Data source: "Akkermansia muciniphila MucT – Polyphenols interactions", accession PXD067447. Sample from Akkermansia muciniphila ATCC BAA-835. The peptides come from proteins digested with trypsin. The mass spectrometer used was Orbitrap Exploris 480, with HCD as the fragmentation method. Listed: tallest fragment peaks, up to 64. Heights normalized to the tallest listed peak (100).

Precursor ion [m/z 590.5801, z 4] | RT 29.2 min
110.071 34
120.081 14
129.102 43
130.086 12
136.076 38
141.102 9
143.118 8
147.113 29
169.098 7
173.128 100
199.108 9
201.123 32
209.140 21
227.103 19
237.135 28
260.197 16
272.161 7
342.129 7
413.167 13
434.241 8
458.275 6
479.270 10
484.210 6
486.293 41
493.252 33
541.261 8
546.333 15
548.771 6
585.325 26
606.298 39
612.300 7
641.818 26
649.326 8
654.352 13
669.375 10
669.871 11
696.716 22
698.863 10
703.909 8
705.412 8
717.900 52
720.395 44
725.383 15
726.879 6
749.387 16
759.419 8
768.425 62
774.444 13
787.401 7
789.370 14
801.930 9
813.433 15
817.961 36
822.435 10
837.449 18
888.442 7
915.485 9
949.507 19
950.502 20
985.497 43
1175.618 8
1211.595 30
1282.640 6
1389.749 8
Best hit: SIAPEDAKLPPALEIRGDPELK (confidence 0.90)
Molecular formula: C105H175N27O34 | Calculated mass: 2358.2795 Da | Mass error: +5.0 ppm | Explained intensity: 39% | Neutral mass: 2358.291 Da | Order taken from the database: S1-I2, P4-K8, P11-A12, L13-D18, P19-E20
Peak labels: 129.102 (y1-H2O), 130.086 (y1-NH3), 147.113 (y1), 173.128 (a2), 201.123 (b2), 260.197 (y2), 272.161 (b3), 342.129 (internal PED), 413.167 (internal APED), 486.293 (y4), 541.261 (internal PEDAK), 585.325 (y10++), 669.375 (y12++), 669.871 (y12++ M+1), 696.716 (y19+++), 717.900 (y13++), 720.395 (y20+++), 774.444 (y14++)